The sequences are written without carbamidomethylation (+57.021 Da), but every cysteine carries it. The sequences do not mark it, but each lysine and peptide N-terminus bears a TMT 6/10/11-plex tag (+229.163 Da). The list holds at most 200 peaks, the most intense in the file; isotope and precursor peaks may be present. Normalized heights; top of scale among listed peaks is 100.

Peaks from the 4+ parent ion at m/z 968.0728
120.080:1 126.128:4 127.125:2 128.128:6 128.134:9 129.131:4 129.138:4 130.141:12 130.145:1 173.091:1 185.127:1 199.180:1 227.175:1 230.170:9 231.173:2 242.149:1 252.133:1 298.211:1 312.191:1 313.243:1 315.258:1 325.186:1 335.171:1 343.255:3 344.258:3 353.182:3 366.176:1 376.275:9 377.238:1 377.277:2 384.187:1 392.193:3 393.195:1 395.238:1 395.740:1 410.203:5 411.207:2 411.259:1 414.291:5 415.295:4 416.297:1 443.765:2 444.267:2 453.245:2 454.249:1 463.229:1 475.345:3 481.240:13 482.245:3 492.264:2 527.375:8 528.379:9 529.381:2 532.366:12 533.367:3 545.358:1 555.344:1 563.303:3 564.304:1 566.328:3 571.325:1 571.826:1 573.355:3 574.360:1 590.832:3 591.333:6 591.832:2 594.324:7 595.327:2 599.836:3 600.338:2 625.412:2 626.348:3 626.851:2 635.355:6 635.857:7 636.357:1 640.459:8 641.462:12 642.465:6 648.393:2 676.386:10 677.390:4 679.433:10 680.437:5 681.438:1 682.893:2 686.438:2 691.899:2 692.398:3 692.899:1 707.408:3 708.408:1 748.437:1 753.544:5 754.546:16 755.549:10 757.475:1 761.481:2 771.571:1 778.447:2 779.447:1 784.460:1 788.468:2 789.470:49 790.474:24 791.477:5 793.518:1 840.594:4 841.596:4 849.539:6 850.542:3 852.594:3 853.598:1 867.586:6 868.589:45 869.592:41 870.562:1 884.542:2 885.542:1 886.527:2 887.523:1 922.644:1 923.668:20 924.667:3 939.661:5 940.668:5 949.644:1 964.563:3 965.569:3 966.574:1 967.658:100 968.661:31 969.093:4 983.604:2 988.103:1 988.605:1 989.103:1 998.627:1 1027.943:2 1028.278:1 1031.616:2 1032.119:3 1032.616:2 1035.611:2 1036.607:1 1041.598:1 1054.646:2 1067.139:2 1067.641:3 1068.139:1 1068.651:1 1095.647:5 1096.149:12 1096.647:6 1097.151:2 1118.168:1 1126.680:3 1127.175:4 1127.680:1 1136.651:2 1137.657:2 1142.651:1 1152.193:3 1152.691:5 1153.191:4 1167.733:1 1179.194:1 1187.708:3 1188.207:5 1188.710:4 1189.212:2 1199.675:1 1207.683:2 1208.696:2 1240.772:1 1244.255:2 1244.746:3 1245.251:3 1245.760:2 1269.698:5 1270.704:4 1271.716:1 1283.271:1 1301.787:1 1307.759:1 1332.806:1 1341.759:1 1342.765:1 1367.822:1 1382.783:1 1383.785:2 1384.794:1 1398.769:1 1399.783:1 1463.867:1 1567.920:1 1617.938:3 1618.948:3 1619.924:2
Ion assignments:
- immonium F, 120.080
- reporter ion, 126.128
- reporter ion, 127.125
- reporter ion, 128.128
- reporter ion, 128.134
- reporter ion, 129.131
- reporter ion, 129.138
- reporter ion, 130.141
- reporter ion, 130.145
- whole tag, 230.170
- whole tag isotope, 231.173
- int. GAI, 242.149
- int. PPG, 252.133
- int. AIL, 298.211
- int. PTL, 312.191
- int. PPGT, 353.182
- y1, 376.275
- b1, 377.238
- y1 isotope, 377.277
- int. PGTGA, 384.187
- int. PPGTG, 410.203
- int. PPGTG isotope, 411.207
- int. PTLV, 411.259
- y2, 475.345
- int. PPGTGA, 481.240
- int. PPGTGA isotope, 482.245
- b2, 492.264
- y3, 532.366
- y3 isotope, 533.367
- b3, 563.303
- b3 isotope, 564.304
- int. GASK, 573.355
- int. GASK isotope, 574.360
- a4, 648.393
- b4, 676.386
- b4 isotope, 677.390
- y4, 679.433
- y4 isotope, 680.437
- y4 2nd isotope, 681.438
- a5, 761.481
- b5, 789.470
- b5 isotope, 790.474
- b5 2nd isotope, 791.477
- y6, 849.539
- y6 isotope, 850.542
- b6, 886.527
- b6 isotope, 887.523
- y7, 964.563
- y7 isotope, 965.569
- y7 2nd isotope, 966.574
- y15 2+, 988.103
- y15 2+ isotope, 988.605
- y15 2+ 2nd isotope, 989.103
- y16 2+, 1031.616
- y16 2+ isotope, 1032.119
- y16 2+ 2nd isotope, 1032.616
- y8, 1035.611
- y8 isotope, 1036.607
- y17 2+, 1067.139
- y17 2+ isotope, 1067.641
- y17 2+ 2nd isotope, 1068.139
- y17 2+ 3rd isotope, 1068.651
- y18 2+, 1095.647
- y18 2+ isotope, 1096.149
- y18 2+ 2nd isotope, 1096.647
- y18 2+ 3rd isotope, 1097.151
- b19-NH3 2+, 1118.168
- b19 2+, 1126.680
- b19 2+ isotope, 1127.175
- b19 2+ 2nd isotope, 1127.680
- y9, 1136.651
- y9 isotope, 1137.657
- y19 2+, 1152.193
- y19 2+ isotope, 1152.691
- y19 2+ 2nd isotope, 1153.191
- y20-NH3 2+, 1179.194
- y20 2+, 1187.708
- y20 2+ isotope, 1188.207
- y20 2+ 2nd isotope, 1188.710
- y20 2+ 3rd isotope, 1189.212
- y10, 1207.683
- y10 isotope, 1208.696
- y21 2+, 1244.255
- y21 2+ isotope, 1244.746
- y21 2+ 2nd isotope, 1245.251
- y21 2+ 3rd isotope, 1245.760
- b11, 1269.698
- b11 isotope, 1270.704
- b11 2nd isotope, 1271.716
- b12, 1382.783
- y14, 1617.938
- y14 isotope, 1618.948
Possible identities: {"FDAILPPGTGAILAIGASKPTLVATADGLFGVK": 0.99}
Elemental formula: C172[13C]12H301N38[15N]3O48
Calculated monoisotopic mass: 3868.2686 Da
Explained intensity: 43%
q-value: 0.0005
Measured neutral mass: 3868.262 Da
Order not shown by the fragments: P7-A11, P20-V23, G28-L29

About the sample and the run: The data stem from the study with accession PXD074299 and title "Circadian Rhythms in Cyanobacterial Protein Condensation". Material from Synechococcus elongatus PCC 7942 = FACHB-805 was analysed. Recorded for this sample: strain: PCC 7942; time: dusk; extract: insoluble pellet fraction. The digesting enzyme was trypsin. Fragment spectra were generated by HCD and measured on Orbitrap Fusion Lumos.